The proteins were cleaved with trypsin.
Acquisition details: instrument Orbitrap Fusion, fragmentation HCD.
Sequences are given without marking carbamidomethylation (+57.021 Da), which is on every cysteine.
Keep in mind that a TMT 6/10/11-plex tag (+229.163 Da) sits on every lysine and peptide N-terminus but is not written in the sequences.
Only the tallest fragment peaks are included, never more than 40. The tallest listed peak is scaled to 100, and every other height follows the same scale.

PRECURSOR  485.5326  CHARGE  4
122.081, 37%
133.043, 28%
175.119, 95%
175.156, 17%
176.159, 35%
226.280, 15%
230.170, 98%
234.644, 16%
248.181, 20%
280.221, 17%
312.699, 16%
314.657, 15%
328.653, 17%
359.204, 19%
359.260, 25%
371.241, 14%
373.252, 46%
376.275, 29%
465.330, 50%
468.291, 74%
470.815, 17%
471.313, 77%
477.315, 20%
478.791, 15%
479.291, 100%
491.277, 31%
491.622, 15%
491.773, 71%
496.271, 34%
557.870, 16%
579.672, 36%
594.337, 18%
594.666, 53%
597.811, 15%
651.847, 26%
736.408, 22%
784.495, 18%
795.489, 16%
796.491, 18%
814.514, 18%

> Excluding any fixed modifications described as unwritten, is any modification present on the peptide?
No reportable modification.

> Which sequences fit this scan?
KSAPDTQERPPVR
Chance of being right: 99%
Other contenders: none

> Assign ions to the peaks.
[(175.119, "y1 +R"), (371.241, "y3 +PV"), (468.291, "y4 +P"), (312.699, "y5(2+) +R"), (491.773, "y8(2+) +TQE"), (597.811, "y10(2+) +PD"), (373.252, "b3(2+) +KSA"), (479.291, "b5(2+) +PD"), (736.408, "b9(2+)"), (491.277, "b9(3+)"), (230.170, "cleaved tag")]

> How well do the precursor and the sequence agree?
The calculated value is m/z 485.5336, and the resulting error is -2.0 ppm.

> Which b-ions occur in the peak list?
b3, b5 and b9.

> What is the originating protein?
Cyclic GMP-AMP synthase (CGAS, Q8N884), residues 63 to 75.

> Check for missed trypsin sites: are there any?
It contains 1, located after K1.